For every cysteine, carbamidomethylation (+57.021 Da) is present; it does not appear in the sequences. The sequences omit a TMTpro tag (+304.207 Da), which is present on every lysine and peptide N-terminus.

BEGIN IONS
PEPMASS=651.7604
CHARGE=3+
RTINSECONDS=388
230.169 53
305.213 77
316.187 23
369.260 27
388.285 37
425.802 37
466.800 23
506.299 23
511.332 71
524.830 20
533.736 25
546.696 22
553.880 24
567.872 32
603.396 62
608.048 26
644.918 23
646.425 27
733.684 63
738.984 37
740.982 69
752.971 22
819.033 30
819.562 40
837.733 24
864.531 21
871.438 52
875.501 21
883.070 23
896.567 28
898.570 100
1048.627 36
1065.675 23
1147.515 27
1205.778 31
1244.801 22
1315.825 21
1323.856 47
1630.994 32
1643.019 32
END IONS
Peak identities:
intact tag: 305.213
y3+: 316.187
b1++: 369.260
b2++: 425.802
y6++: 466.800
b4++: 511.332
b5++: 567.872
b6++: 603.396
b7++: 819.562
b6+: 1205.778
What it could be: {"KLGNLAKPTV": "98%"}
Mods: only the fixed ones
Calculated mass: 1952.2604 Da
Precursor error: -0.5 ppm
Matched intensity: 29%
Backbone bonds with an ion: 6 of 9
Protein: Myelin P2 protein (PMP2, P02689)
Residues: 32-41

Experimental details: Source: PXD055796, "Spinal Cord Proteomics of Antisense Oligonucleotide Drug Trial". The sample under study is from Homo sapiens. The sample: run type: fraction series; material: spinal cord tissue; extract: high-pH reversed-phase peptide fraction; fraction: 49. Peptides were produced with trypsin as the protease. MS/MS on Orbitrap Astral, fragmentation by HCD.